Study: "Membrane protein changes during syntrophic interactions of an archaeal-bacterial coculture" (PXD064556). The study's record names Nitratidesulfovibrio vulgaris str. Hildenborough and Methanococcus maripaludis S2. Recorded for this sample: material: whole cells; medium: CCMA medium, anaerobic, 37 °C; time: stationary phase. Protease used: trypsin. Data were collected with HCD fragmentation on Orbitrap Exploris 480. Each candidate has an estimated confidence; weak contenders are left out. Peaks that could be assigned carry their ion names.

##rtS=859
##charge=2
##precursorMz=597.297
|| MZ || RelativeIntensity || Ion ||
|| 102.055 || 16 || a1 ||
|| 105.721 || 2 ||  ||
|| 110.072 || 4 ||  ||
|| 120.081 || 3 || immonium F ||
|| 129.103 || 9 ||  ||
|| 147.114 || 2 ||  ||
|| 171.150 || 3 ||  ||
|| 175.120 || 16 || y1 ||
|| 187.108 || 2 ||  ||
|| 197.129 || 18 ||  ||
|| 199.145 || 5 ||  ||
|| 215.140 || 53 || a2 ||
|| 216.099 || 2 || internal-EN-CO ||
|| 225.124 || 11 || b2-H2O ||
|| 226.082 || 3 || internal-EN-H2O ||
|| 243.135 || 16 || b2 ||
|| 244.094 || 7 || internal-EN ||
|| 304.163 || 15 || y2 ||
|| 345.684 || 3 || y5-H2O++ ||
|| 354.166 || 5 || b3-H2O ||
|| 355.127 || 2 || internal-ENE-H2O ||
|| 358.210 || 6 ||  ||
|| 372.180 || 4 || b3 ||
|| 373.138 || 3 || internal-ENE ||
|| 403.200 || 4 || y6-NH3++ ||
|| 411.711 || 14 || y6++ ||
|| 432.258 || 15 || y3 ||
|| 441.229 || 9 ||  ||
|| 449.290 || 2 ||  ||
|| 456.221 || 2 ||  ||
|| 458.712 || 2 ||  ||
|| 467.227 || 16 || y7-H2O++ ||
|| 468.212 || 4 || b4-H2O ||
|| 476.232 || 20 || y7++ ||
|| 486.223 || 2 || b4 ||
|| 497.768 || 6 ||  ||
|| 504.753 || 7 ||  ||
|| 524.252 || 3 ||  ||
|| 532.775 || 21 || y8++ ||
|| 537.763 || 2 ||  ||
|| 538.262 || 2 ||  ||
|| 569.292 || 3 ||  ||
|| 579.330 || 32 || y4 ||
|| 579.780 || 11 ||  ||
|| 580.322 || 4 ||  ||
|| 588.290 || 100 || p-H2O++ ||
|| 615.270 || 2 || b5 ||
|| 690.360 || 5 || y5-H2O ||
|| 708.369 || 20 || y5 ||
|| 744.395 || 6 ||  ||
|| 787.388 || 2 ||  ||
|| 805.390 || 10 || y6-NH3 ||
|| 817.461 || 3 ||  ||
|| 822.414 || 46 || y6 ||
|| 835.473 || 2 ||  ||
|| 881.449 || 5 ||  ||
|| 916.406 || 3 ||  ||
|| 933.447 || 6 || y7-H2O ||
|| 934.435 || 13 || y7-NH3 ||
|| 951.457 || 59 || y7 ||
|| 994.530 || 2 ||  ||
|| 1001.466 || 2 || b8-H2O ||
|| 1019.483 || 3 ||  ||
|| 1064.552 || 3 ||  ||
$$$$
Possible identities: {"ELENEFKER": "99%"}
Formula: C51H80N14O19
Theoretical neutral mass: 1192.5724 Da
Intensity explained: 80%
Bonds covered: 8 of 8
Taxon: Nitratidesulfovibrio vulgaris
Neutral mass: 1192.579 Da
Probably mixed in: VVIHGESLPNK, charge 2, m/z 596.84; its peaks: 147.11 = y1; 199.15 = b2; 358.21 = y3; 449.29 = b4; 744.40 = y7; 835.47 = b8; 881.45 = y8; 994.53 = y9